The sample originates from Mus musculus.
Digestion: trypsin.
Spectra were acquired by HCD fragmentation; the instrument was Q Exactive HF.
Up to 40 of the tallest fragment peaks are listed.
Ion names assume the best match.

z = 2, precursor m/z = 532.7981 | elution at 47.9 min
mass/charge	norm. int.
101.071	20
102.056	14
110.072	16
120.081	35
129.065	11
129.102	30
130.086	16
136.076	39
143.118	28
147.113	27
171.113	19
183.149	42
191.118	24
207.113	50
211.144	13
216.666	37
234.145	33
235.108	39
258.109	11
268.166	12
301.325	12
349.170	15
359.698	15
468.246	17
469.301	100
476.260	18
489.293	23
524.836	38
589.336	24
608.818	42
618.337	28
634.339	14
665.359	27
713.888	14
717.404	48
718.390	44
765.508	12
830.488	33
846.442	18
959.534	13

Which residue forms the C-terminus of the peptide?
Lysine (K).

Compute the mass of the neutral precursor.
1063.582 Da [(m/z − 1.00728) × 2].

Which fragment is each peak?
* 102.056 = immonium E
* 129.102 = y1-H2O+
* 130.086 = y1-NH3+
* 136.076 = immonium Y
* 147.113 = y1+
* 207.113 = a2+
* 235.108 = b2+
* 489.293 = y3+
* 618.337 = y4+
* 717.404 = y5+
* 830.488 = y6+

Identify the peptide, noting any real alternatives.
AYIVEWRK (0.99)

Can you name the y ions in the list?
y1, y3, y4, y5 and y6.

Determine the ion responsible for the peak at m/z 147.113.
The signal at m/z 147.113 corresponds to y1+, namely the last residue (K), charge 1+.

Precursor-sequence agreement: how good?
Theoretical m/z = 532.7980, thus error = +0.2 ppm.